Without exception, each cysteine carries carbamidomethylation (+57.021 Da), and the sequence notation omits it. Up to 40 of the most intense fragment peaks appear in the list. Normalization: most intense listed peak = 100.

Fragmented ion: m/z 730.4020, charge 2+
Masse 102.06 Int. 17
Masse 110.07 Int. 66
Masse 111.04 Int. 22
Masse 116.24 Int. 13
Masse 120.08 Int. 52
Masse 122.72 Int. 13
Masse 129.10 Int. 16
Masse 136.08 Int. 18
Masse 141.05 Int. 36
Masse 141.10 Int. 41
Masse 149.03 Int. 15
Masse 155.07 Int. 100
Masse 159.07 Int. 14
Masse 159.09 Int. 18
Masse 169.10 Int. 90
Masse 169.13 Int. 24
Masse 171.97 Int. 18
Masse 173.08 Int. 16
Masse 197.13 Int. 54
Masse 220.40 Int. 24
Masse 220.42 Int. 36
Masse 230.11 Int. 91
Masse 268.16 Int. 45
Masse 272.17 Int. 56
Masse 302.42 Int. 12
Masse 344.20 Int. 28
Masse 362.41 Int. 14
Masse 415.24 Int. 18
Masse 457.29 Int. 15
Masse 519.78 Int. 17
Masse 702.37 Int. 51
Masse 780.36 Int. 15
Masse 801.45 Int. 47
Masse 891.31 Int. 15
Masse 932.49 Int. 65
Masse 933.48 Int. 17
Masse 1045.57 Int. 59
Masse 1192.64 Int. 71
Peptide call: APVFLMVSTIEPR - firm, 99%
Modifications: none
Theoretical neutral mass: 1458.7905 Da
Matched intensity: 54%
Bonds covered: 7 of 12
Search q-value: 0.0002
Order not fixed by the main ion series: A1-P2, S8-E11, P12-R13
Labelled peaks: y2 (272.17), y6 (702.37), y7 (801.45), y8 (932.49), y9 (1045.57), y10 (1192.64), b2 (169.10), b3 (268.16), b4 (415.24), a2 (141.10), internal PV-28 (169.13), internal PV (197.13), internal PVF (344.20), imm E (102.06), imm F (120.08)

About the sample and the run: Proteolysis was carried out with trypsin. The peptides were measured on Orbitrap Fusion. Fragment m/z values are singly charged equivalents where a charge could be assigned, and as recorded otherwise.